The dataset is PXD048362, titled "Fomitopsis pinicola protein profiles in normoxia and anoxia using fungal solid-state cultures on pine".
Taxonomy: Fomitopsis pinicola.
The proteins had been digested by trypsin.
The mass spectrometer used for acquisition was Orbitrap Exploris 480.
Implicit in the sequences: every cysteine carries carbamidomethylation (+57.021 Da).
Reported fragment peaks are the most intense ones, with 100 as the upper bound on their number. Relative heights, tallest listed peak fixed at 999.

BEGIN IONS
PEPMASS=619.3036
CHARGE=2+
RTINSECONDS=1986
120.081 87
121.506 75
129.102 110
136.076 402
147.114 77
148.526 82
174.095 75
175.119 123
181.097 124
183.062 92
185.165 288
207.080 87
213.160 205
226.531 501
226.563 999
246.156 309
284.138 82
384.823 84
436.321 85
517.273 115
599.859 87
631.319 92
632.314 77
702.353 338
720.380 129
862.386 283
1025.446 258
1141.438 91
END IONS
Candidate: VLYCANVGDAR 99%
Formula: C52H84N16O17S
Precursor error: +0.4 ppm
Matched intensity: 45%
Backbone bonds with an ion: 7 of 10
Precursor neutral mass: 1236.593 Da
Stretches of unproven order: V1-L2, V7-D9
Fragment ions: 136.08 [imm. Y] | 702.35 [y7+] | 246.16 [y2+] | 185.17 [a2+] | 862.39 [y8+] | 1025.45 [y9+] | 213.16 [b2+] | 175.12 [y1+] | 517.27 [y5+] | 631.32 [y6+]